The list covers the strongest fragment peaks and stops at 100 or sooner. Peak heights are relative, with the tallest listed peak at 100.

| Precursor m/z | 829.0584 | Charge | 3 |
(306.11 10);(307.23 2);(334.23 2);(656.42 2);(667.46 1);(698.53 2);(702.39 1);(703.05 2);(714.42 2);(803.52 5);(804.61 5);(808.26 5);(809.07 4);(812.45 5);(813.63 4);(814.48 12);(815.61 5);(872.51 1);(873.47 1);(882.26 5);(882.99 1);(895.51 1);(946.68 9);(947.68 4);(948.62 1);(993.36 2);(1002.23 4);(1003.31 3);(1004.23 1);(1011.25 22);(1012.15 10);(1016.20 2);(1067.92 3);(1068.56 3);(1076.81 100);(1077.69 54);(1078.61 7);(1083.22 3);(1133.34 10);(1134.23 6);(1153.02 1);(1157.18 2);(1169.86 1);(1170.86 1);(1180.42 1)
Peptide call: [Carbamidomethyl]-YLMEEDEDAYKKQFSQYIK
Estimated confidence: doubtful
Next best: -
Observed mass: 2484.153 Da
Peak identities:
306.11 a2
334.23 b2
882.26 y14++
946.68 y15++
1011.25 y16++
1076.81 y17++
1133.34 y18++

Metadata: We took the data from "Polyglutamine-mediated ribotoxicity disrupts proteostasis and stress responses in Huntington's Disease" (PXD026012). Organisms in this study: Homo sapiens and Mus musculus. Sample details: method: CID, ion trap MS/MS peak list (MaxQuant). Proteins were digested with trypsin. The fragment scans are low resolution (about ±0.5 m/z).